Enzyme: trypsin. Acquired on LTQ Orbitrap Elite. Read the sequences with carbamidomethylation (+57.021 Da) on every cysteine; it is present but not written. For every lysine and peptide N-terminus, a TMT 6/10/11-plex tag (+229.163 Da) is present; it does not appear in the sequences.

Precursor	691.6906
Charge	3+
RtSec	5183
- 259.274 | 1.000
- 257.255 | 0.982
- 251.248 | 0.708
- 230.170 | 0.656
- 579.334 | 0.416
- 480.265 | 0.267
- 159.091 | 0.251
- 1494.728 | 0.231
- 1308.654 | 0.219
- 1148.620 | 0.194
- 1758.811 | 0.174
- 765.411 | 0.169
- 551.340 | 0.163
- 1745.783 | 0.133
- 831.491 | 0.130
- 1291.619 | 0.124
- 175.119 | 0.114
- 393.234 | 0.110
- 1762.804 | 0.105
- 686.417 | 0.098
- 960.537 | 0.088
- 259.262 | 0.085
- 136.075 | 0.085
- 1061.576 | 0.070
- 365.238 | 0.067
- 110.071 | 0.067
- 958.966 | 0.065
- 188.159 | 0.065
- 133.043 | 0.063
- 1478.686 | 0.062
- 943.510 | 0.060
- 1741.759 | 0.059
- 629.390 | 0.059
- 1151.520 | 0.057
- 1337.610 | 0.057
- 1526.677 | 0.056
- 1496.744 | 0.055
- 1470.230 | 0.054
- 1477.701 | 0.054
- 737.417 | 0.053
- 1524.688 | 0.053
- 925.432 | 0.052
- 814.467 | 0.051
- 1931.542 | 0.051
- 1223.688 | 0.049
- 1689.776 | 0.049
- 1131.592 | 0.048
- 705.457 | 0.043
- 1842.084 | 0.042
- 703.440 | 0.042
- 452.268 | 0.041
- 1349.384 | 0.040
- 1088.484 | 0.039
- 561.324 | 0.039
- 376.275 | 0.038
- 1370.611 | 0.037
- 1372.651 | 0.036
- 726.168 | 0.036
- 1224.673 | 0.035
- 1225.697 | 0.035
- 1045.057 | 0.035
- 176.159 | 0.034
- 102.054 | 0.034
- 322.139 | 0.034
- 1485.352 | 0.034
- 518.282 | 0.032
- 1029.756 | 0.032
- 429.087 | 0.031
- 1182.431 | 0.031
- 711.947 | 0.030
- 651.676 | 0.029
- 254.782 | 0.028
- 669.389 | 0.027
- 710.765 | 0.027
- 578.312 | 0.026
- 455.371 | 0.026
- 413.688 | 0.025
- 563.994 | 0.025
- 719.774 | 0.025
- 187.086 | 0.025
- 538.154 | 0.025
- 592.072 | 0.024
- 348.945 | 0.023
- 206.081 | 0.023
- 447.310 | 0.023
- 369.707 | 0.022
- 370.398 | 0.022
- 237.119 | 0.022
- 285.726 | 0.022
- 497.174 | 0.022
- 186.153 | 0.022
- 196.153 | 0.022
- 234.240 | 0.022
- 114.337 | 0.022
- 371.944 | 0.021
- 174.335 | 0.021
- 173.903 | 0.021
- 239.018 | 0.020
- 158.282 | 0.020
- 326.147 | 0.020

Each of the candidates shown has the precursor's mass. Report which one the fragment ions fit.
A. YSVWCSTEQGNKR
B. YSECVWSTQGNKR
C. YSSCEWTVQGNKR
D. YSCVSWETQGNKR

Option A. Matched b and y ion counts: 14 for A, 6 for B, 6 for C and 7 for D.

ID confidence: near certain, 99%
Fragment annotation:
* 102.054 = imm(E)
* 133.043 = imm(C(cam))
* 136.075 = imm(Y)
* 159.091 = imm(W)
* 175.119 = y1+
* 230.170 = tag ion
* 365.238 = a1+
* 393.234 = b1+
* 452.268 = a2+
* 480.265 = b2+
* 551.340 = a3+
* 561.324 = b3-H2O+
* 579.334 = b3+
* 629.390 = y3-NH3+
* 686.417 = y4-NH3+
* 703.440 = y4+
* 737.417 = a4+
* 765.411 = b4+
* 814.467 = y5-NH3+
* 831.491 = y5+
* 925.432 = b5+
* 943.510 = y6-NH3+
* 960.537 = y6+
* 1061.576 = y7+
* 1131.592 = y8-NH3+
* 1148.620 = y8+
* 1291.619 = y9-NH3+
* 1308.654 = y9+
* 1370.611 = b9+
* 1477.701 = y10-NH3+
* 1494.728 = y10+